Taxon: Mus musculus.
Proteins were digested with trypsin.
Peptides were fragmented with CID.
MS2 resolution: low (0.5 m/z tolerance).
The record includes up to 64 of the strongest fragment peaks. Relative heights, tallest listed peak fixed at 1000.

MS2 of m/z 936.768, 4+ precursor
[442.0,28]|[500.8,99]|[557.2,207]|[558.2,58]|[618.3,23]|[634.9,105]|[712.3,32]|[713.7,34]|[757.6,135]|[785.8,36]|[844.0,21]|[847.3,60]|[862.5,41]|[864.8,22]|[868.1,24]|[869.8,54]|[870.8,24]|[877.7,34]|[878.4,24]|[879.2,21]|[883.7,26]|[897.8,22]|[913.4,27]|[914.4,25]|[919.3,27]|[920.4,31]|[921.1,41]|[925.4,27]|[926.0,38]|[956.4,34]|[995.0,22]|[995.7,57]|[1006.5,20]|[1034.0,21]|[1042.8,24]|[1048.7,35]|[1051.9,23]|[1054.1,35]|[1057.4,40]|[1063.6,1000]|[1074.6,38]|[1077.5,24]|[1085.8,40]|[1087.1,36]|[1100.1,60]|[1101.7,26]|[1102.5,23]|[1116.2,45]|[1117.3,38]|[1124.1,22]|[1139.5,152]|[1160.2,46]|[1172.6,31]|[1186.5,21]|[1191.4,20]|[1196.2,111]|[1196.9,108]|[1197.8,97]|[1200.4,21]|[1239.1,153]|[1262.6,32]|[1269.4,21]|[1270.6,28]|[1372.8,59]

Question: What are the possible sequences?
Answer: [TMT6plex]-VIDPVTGK[TMT6plex]PC[Carbamidomethyl]AGTAYLESPLSEPREELK[TMT6plex]
Match confidence: 0.99

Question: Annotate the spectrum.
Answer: y6 2+ (500.8), b3 (557.2), b3 M+1 (558.2), y3 (618.3), b8 2+ (634.9), y11 2+ (757.6), y25 3+ (1063.6), y17 2+ (1074.6), b17 2+ (1116.2), y27 3+ (1139.5), y20 2+ (1239.1), b22 2+ (1372.8)

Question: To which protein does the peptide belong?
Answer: Small ribosomal subunit protein uS17m (Mrps17, Q9CQE3), residues 91 to 118.

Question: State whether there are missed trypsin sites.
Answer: Cleavage was missed after R24, for a total of 1.

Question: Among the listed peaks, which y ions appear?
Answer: y3, y6, y11, y17, y20, y25 and y27.